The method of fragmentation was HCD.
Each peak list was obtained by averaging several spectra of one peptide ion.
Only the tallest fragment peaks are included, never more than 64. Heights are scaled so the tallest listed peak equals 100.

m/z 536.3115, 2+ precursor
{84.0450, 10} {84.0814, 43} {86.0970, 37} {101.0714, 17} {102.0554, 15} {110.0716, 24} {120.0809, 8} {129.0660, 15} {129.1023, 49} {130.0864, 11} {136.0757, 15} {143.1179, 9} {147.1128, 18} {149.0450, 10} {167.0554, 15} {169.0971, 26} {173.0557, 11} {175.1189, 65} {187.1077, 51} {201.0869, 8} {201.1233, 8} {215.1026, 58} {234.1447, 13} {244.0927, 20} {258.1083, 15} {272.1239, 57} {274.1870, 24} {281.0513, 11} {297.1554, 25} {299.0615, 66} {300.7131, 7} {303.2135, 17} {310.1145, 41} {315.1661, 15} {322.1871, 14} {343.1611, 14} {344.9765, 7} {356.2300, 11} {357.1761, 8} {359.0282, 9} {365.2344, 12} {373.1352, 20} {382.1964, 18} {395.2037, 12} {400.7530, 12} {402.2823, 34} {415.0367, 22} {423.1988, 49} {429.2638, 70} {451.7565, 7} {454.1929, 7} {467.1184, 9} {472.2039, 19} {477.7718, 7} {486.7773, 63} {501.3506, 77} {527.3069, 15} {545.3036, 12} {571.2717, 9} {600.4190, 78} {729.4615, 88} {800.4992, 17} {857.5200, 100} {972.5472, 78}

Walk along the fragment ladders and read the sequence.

Neutral mass 1070.608 Da (precursor m/z 536.3115, 2+).

y ladder as read from the C-terminus, with water plus a proton (19.018) as the base:
y1 175.1189: +156.1011 = R
y2 303.2135: +128.0946 = K
y3 402.2823: +99.0688 = V
y4 501.3506: +99.0683 = V
y5 600.4190: +99.0684 = V
y6 729.4615: +129.0425 = E
y7 800.4992: +71.0377 = A
y8 857.5200: +57.0208 = G
y9 972.5472: +115.0272 = D
The gap from the last y ion to the whole peptide (MH+) is 99.07, which corresponds to V

Series: b; read from: N-terminus; start: a proton (1.007):
b2 215.1026: +214.0953 = a gap that fits D + V (order open)
b3 272.1239: +57.0213 = G
b4 343.1611: +71.0372 = A
b5 472.2039: +129.0428 = E
b6 571.2717: +99.0678 = V

The matching sequence is VDGAEVVVKR, which has a calculated mass of 1070.608 Da.

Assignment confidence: secure, 99%
Assigned peaks: 175.1189 y1; 303.2135 y2; 402.2823 y3; 501.3506 y4; 600.4190 y5; 300.7131 y5(2+); 729.4615 y6; 365.2344 y6(2+); 800.4992 y7; 400.7530 y7(2+); 857.5200 y8; 429.2638 y8(2+); 972.5472 y9; 486.7773 y9(2+); 215.1026 b2; 272.1239 b3; 343.1611 b4; 472.2039 b5; 571.2717 b6; 356.2300 y6-H2O(2+); 477.7718 y9-H2O(2+); 454.1929 b5-H2O; 187.1077 a2; 315.1661 a4; 527.3069 parent-H2O(2+); 101.0714 int GA-CO; 129.0660 int GA; 173.0557 int DG; 201.0869 int AE; 244.0927 int DGA; 258.1083 int GAE; 357.1761 int GAEV; 373.1352 int DGAE; 84.0450 Imm-E-H2O; 84.0814 Imm-K-NH3; 102.0554 Imm-E